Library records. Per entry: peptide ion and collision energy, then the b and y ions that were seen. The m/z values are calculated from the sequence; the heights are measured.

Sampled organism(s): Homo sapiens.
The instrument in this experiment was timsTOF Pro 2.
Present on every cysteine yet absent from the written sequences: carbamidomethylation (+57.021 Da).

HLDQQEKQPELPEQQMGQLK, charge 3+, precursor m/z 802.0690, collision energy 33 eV
445.277	38	y4
504.249	100	b8(2+)
552.775	7	b9(2+)
617.297	99	b10(2+)
673.839	58	b11(2+)
699.358	97	y12(2+)
704.376	79	y6
722.365	35	b12(2+)
751.337	82	b6
832.435	43	y7
879.432	7	b7
1007.490	69	b8
1058.530	60	y9
1073.005	71	b18(2+)
1129.547	52	b19(2+)
1171.614	48	y10
1397.709	38	y12

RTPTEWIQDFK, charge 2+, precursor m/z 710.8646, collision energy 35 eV
294.181	99	y2
537.267	71	y4
585.299	100	b5
650.351	58	y5
771.378	67	b6
884.462	95	b7
1012.521	44	b8
1066.520	34	y8
1127.548	58	b9

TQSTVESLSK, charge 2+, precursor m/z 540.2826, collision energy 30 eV
230.114	56	b2
317.146	39	b3
418.193	44	b4
434.261	30	y4
563.304	43	y5
662.372	38	y6
763.420	100	y7
850.452	90	y8

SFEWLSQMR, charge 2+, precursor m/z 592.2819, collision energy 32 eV
235.108	21	b2
306.159	63	y2
364.150	42	b3
434.218	55	y3
521.250	100	y4
550.230	33	b4
634.334	65	y5
663.314	58	b5
820.413	67	y6
949.456	90	y7
1096.524	42	y8

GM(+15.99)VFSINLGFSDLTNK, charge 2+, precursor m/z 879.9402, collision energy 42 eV
304.133	53	b3
362.203	13	y3
538.233	39	b5
651.317	40	b6
677.346	75	y6
765.360	54	b7
878.444	46	b8
881.436	26	y8
994.520	58	y9
1108.563	59	y10
1221.647	61	y11
1308.679	41	y12
1397.677	44	b13
1455.748	100	y13

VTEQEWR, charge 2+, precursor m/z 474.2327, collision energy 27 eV
361.198	73	y2
458.225	17	b4
490.241	27	y3
618.299	85	y4
747.342	51	y5
848.390	100	y6

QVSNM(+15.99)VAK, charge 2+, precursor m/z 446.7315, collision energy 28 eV
464.254	50	y4
578.297	32	y5
665.329	100	y6
675.313	31	b6
764.397	34	y7

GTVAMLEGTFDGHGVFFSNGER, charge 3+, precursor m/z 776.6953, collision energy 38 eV
258.145	74	b3
329.182	57	b4
460.222	54	b5
475.226	55	y4
562.258	44	y5
575.275	57	y10(2+)
661.300	44	y12(2+)
687.311	41	b14(2+)
702.349	62	b7
709.326	43	y6
734.834	58	y13(2+)
785.358	48	y14(2+)
813.868	66	y15(2+)
856.395	56	y7
878.390	49	y16(2+)
927.430	70	b18(2+)
934.932	65	y17(2+)
955.463	18	y8
1000.452	100	y18(2+)
1012.485	50	y9
1035.971	62	y19(2+)
1085.505	64	y20(2+)
1149.544	56	y10
1206.565	20	y11
1321.592	41	y12

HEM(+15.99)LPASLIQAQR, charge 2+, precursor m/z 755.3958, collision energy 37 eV
267.109	100	b2
414.144	78	b3
527.228	77	b4
695.318	75	b6
782.350	33	b7
983.563	45	y9
1096.647	59	y10
1243.683	48	y11
1335.673	59	b12

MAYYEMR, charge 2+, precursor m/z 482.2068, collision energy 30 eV
306.159	66	y2
366.148	40	b3
435.202	34	y3
598.265	33	y4
761.329	100	y5
832.366	48	y6